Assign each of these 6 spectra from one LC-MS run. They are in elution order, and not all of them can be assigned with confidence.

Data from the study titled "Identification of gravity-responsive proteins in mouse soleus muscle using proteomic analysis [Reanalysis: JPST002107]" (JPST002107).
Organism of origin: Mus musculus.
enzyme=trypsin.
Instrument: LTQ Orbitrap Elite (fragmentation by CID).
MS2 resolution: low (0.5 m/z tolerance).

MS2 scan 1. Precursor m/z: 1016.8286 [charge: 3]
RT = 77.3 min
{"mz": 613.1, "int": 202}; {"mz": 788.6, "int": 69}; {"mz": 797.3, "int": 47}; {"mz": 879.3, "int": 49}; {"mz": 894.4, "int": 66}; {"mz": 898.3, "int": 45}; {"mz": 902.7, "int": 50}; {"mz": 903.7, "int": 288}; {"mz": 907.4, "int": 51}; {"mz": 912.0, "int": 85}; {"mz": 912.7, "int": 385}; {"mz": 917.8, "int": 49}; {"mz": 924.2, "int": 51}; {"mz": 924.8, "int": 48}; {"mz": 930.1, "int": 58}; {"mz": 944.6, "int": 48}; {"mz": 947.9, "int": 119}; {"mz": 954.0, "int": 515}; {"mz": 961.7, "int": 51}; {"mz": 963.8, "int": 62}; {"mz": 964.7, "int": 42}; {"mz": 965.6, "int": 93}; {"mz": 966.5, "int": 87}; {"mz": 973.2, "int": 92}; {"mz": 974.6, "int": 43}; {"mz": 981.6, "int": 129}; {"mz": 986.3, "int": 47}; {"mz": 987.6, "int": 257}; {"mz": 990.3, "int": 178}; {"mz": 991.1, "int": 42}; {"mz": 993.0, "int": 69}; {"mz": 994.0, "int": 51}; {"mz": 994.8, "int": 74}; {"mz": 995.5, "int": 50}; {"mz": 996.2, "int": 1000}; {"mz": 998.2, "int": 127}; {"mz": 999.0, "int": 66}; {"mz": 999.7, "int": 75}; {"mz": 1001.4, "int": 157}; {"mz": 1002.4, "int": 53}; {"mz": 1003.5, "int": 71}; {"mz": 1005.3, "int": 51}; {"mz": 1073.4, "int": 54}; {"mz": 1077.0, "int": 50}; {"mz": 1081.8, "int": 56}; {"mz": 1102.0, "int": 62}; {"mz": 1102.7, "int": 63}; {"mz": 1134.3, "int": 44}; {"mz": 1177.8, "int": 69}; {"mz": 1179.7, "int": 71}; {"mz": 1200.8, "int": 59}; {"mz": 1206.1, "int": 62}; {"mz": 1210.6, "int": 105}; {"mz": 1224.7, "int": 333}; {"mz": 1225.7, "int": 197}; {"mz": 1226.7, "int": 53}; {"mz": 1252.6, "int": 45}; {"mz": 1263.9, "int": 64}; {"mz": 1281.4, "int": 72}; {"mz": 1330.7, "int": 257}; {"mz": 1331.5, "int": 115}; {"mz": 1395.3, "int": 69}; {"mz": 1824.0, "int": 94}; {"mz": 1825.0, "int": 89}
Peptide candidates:
1. SGRFC[Carbamidomethyl]C[Carbamidomethyl]EPAGGLTSLTEPPKGPGFGVQAGL isolated at M+1, probability 75%
2. SGRFC[Carbamidomethyl]C[Carbamidomethyl]EPAGGLTSLTEPPKGPGFGVQ[Deamidated]AGL, probability 10%
Either deamidation, or the instrument picked a heavier isotope.
Precursor neutral mass: 3047.464 Da (M+1 peak)
Annotation (top candidate): 902.7 (y10) | 1224.7 (y13) | 613.1 (y13++) | 963.8 (y20++) | 987.6 (y29+++) | 1824.0 (b17) | 912.7 (b17++) | 1281.4 (b25++) | 1330.7 (b26++) | 954.0 (b28+++) | 973.2 (b29+++) | 903.7 (b17-H2O++) | 1225.7 (y13 isotope) | 1825.0 (b17 isotope)

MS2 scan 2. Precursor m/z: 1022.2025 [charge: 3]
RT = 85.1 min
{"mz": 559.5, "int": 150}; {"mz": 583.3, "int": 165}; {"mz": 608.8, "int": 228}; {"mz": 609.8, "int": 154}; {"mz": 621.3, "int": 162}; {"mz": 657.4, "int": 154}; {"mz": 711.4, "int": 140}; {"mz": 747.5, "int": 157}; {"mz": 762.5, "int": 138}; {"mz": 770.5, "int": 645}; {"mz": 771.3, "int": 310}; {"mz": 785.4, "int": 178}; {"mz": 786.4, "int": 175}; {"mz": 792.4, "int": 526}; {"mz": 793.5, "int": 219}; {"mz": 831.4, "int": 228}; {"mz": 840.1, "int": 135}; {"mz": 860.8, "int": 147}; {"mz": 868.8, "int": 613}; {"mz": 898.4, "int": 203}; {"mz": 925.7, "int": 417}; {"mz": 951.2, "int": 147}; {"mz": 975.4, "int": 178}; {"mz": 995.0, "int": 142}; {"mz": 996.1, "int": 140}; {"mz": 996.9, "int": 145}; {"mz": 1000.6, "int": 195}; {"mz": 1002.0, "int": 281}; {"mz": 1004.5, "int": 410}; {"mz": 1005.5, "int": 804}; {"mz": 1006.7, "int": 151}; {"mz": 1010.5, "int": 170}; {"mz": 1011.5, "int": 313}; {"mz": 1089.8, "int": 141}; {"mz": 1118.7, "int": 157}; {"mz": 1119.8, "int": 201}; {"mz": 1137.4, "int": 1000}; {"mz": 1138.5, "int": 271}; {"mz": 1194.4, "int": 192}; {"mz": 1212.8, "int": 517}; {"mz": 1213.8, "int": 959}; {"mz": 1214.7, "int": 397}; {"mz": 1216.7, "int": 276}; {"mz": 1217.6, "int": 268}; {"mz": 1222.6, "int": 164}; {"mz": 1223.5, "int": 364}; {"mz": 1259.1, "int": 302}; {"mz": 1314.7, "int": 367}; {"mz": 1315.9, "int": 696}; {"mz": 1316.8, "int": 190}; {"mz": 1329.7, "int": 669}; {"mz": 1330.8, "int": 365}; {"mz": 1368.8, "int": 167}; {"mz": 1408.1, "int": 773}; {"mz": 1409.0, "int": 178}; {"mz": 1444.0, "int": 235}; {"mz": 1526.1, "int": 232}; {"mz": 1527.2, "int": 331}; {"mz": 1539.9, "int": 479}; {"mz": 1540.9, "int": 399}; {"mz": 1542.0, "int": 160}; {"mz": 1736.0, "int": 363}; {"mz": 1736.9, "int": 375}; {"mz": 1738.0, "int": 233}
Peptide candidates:
1. HIADLAGNPDLVLPVPAFNVINGGSH[Carbamidomethyl]AGNK, probability 35%
Precursor neutral mass: 3063.586 Da
Annotation: 583.3 (y5) | 898.4 (y9) | 1011.5 (y10) | 1539.9 (y15) | 770.5 (y15++) | 1736.0 (y17) | 868.8 (y17++) | 1137.4 (y22++) | 1194.4 (y23++) | 1222.6 (y24++) | 1314.7 (y26++) | 1408.1 (y28++) | 621.3 (b6) | 792.4 (b8) | 1004.5 (b10) | 559.5 (b11++) | 1216.7 (b12) | 608.8 (b12++) | 1329.7 (b13) | 793.5 (b8 isotope) | 1217.6 (b12 isotope) | 1330.8 (b13 isotope) | 1540.9 (y15 isotope) | 1736.9 (y17 isotope)

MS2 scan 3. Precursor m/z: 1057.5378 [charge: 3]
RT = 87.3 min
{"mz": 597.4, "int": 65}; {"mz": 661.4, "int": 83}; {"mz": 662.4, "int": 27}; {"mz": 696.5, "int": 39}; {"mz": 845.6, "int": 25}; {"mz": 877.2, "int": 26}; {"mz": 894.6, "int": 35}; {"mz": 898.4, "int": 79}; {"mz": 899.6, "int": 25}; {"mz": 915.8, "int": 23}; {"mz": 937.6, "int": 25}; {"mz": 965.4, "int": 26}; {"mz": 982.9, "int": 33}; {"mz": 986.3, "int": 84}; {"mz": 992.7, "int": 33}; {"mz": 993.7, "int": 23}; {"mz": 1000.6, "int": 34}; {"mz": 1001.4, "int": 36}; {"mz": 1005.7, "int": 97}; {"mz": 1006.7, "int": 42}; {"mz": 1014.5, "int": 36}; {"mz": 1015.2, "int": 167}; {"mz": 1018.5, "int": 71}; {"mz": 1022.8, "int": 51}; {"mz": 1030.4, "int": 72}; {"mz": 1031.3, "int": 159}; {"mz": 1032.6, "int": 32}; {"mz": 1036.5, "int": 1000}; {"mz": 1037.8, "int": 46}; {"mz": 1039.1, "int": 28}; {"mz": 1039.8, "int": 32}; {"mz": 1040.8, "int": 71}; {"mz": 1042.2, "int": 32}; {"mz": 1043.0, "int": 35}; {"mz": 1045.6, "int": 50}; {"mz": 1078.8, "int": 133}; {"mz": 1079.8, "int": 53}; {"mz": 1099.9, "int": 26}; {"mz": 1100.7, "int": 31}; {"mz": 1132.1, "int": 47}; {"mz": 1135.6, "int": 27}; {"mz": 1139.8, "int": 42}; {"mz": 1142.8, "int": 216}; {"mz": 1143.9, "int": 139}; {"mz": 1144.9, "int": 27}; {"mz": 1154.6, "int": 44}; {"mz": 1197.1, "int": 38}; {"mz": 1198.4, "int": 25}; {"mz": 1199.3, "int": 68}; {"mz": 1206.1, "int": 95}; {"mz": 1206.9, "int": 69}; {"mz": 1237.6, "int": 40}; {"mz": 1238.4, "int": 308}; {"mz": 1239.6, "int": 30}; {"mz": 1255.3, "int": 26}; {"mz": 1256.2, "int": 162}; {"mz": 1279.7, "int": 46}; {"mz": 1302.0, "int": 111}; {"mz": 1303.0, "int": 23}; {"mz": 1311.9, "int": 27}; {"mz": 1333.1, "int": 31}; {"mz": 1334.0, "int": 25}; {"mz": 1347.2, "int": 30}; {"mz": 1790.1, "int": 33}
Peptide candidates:
1. TNFDAFPDKVAIQLN[Deamidated]DTHPSLAIPELM[Oxidation]R, probability 45%
2. TNFDAFPDKVAIQ[Deamidated]LNDTHPSLAIPELM[Oxidation]R, probability 35%
The peaks do not settle the modification site.
Precursor neutral mass: 3169.592 Da
Annotation (top candidate): 661.4 (y5) | 845.6 (y7) | 1045.6 (y9) | 1142.8 (y10) | 1279.7 (y11) | 1132.1 (y20++) | 1238.4 (y22++) | 1311.9 (y23++) | 1347.2 (y24++) | 986.3 (y26+++) | 696.5 (b6) | 1036.5 (b9) | 1135.6 (b10) | 1015.2 (b18++) | 1199.3 (b22++) | 662.4 (y5 isotope) | 1143.9 (y10 isotope)

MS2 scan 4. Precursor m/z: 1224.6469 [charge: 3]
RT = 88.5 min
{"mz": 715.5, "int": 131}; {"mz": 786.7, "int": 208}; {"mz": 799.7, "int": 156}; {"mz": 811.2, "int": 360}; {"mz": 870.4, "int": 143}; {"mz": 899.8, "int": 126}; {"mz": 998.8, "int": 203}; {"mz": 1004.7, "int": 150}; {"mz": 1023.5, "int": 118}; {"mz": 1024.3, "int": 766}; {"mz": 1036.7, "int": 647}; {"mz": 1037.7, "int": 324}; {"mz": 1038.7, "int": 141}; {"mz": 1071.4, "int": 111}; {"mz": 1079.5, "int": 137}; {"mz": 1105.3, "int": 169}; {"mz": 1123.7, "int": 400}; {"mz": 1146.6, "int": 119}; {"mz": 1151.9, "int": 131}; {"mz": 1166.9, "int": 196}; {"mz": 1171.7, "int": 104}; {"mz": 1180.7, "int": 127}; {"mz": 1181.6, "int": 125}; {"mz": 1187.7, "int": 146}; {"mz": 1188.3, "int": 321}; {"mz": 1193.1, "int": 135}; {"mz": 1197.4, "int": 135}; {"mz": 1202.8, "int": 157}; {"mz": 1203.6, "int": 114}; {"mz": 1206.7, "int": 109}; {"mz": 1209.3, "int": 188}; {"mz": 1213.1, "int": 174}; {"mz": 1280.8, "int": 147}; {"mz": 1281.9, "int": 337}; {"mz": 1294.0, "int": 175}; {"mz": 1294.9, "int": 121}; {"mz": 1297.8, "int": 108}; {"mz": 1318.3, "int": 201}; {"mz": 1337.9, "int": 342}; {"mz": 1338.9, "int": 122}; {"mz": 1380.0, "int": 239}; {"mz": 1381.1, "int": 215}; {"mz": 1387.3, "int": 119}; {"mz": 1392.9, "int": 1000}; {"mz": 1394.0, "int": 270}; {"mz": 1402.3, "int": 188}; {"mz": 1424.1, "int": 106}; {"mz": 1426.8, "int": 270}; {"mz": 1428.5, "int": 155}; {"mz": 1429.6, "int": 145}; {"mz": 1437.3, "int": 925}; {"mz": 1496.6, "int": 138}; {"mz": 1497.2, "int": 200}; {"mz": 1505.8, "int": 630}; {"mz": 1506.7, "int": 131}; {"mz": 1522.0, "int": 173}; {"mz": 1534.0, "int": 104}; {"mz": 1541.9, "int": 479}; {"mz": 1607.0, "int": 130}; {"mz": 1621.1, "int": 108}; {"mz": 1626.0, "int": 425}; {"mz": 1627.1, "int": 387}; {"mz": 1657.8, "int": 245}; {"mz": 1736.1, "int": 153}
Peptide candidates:
1. SSLATMAHAQSLVEAQPN[Deamidated]VDKLVEDHLAVQSLIR, probability 65%
2. SSLATMAHAQSLVEAQ[Deamidated]PNVDKLVEDHLAVQSLIR, probability 15%
The peaks do not settle the modification site.
Precursor neutral mass: 3670.919 Da
Annotation (top candidate): 715.5 (y6) | 786.7 (y7) | 899.8 (y8) | 1036.7 (y9) | 1151.9 (y10) | 1280.8 (y11) | 1380.0 (y12) | 1621.1 (y14) | 811.2 (y14++) | 1736.1 (y15) | 1024.3 (y18++) | 1123.7 (y20++) | 1188.3 (y21++) | 1337.9 (y24++) | 1437.3 (y26++) | 1505.8 (y27++) | 1004.7 (y27+++) | 1607.0 (y29++) | 1657.8 (y30++) | 799.7 (b8) | 1297.8 (b13) | 1426.8 (b14) | 1626.0 (b16) | 1387.3 (b26++) | 1392.9 (y25-H2O++) | 1180.7 (b12-H2O) | 1166.9 (y32+++ or b33+++) | 1037.7 (y9 isotope) | 1381.1 (y12 isotope) | 1627.1 (b16 isotope)

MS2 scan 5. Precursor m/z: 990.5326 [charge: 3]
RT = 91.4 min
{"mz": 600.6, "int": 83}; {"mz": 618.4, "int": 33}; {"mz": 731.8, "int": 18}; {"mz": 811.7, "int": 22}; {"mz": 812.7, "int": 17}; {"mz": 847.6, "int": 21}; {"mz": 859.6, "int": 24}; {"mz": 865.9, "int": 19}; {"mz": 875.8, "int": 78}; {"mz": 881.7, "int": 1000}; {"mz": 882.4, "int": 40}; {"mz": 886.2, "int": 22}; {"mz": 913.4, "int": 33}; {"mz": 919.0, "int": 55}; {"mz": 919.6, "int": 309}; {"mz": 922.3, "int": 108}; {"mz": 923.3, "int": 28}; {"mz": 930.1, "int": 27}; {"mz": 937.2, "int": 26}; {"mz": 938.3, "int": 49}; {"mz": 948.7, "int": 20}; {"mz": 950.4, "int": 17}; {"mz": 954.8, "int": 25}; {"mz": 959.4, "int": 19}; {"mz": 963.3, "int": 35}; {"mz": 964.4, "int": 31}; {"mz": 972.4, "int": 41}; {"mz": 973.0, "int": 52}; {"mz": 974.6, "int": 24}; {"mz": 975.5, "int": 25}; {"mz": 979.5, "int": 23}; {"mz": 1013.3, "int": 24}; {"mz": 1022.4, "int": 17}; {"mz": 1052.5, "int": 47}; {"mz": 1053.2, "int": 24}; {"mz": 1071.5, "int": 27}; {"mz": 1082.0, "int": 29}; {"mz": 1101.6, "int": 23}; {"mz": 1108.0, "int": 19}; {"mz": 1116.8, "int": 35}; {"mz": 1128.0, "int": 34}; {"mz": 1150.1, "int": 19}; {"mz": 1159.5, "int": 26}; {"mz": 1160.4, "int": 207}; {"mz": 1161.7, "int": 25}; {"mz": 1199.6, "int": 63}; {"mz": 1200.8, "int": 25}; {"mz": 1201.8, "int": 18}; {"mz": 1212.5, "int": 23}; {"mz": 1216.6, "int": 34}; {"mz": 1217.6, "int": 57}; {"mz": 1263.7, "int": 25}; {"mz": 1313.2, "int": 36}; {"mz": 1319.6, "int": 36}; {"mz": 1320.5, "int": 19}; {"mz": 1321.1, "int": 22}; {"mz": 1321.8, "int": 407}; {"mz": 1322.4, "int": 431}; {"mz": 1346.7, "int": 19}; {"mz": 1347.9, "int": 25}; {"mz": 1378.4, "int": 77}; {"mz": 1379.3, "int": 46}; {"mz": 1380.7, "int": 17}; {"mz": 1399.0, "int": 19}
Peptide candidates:
1. TIIPLISQC[Carbamidomethyl]TPK[Carbamidomethyl]VDFPQDQLATLTGR, probability 50%
2. TIIPLISQC[Carbamidomethyl]TPKVD[Carbamidomethyl]FPQDQLATLTGR, probability 20%
The peaks do not settle the modification site.
Precursor neutral mass: 2968.576 Da
Annotation (top candidate): 618.4 (y6) | 859.6 (y8) | 974.6 (y9) | 1199.6 (y11) | 600.6 (y11++) | 922.3 (y16++) | 1052.5 (y18++) | 1116.8 (y19++) | 1160.4 (y20++) | 1216.6 (y21++) | 1321.8 (y23++) | 881.7 (y23+++) | 1378.4 (y24++) | 919.6 (y24+++) | 886.2 (b15++) | 1200.8 (y11 isotope)

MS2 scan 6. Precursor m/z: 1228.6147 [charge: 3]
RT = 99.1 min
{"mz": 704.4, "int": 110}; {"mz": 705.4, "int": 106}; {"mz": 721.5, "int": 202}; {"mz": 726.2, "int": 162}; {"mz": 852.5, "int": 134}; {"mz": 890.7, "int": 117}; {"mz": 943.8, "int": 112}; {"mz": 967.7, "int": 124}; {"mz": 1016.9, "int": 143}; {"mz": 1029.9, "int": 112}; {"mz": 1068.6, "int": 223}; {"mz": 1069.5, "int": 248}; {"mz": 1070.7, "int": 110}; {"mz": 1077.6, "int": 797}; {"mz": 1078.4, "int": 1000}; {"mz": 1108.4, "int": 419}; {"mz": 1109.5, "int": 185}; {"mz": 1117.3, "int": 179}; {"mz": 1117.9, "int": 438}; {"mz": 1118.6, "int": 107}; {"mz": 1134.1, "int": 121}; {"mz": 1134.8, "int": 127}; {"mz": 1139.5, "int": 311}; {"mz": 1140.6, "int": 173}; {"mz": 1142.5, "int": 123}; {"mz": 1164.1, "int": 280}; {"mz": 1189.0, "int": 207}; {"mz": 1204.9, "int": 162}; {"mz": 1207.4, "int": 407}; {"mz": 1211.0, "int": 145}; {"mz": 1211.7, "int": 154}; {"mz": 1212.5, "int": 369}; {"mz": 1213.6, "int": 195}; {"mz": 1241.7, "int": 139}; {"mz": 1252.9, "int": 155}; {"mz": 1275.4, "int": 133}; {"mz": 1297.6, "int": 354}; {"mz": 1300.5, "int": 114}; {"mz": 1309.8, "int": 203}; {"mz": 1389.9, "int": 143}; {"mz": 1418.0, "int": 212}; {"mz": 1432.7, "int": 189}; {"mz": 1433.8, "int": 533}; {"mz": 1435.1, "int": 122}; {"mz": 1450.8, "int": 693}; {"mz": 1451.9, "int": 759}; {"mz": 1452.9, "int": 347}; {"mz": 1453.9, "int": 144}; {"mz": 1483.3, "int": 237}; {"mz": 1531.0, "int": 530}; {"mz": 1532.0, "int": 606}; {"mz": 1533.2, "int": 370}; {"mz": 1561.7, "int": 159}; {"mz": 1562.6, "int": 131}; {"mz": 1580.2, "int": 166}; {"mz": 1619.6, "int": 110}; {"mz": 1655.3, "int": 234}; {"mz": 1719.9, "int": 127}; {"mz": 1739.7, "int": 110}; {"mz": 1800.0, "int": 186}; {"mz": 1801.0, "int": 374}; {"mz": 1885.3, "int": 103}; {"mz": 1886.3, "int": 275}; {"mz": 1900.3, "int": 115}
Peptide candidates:
1. FTQAGSEVSALLGRIPSAVGYQ[Deamidated]PTLATDMGTMQER, probability 30%
2. FTQAGSEVSALLGRIPSAVGYQPTLATDMGTMQER isolated at M+1, probability 5%
Precursor neutral mass: 3682.822 Da
Annotation (top candidate): 852.5 (y7) | 1068.6 (y9) | 1139.5 (y10) | 1252.9 (y11) | 1450.8 (y13) | 726.2 (y13++) | 1800.0 (y16) | 1077.6 (y20++) | 1134.1 (y21++) | 1212.5 (y22++) | 1297.6 (y24++) | 1204.9 (b12) | 1418.0 (b14) | 1531.0 (b15) | 1885.3 (b19) | 1117.9 (b22++) | 1561.7 (b31++) | 1433.8 (y13-NH3) | 704.4 (b7-NH3 or y6-NH3) | 721.5 (y6 or b7) | 1432.7 (y27++ or y13-H2O) | 1140.6 (y10 isotope) | 1451.9 (y13 isotope) | 1532.0 (b15 isotope)